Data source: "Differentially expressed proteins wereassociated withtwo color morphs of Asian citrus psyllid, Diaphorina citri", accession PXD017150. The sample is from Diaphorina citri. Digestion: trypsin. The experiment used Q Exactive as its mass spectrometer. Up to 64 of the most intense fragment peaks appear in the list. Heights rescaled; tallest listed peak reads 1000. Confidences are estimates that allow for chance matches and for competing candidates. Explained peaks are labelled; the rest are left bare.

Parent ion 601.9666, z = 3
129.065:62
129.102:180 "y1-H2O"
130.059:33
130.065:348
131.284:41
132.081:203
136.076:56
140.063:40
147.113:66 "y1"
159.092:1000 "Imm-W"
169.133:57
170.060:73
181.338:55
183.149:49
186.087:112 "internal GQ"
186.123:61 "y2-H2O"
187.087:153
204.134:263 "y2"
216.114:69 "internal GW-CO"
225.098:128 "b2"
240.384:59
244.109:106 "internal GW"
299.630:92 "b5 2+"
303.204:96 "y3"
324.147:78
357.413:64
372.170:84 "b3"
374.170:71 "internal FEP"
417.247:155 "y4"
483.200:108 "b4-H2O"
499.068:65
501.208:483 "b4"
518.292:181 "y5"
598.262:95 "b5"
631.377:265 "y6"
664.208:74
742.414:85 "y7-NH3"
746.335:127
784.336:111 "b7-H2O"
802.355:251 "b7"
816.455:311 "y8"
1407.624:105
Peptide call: HSFEPFGWGQLTNVGK
Estimated probability: 99%
Mods: none | Monoisotopic mass: 1802.8740 Da | Backbone bonds with an ion: 12 of 15 | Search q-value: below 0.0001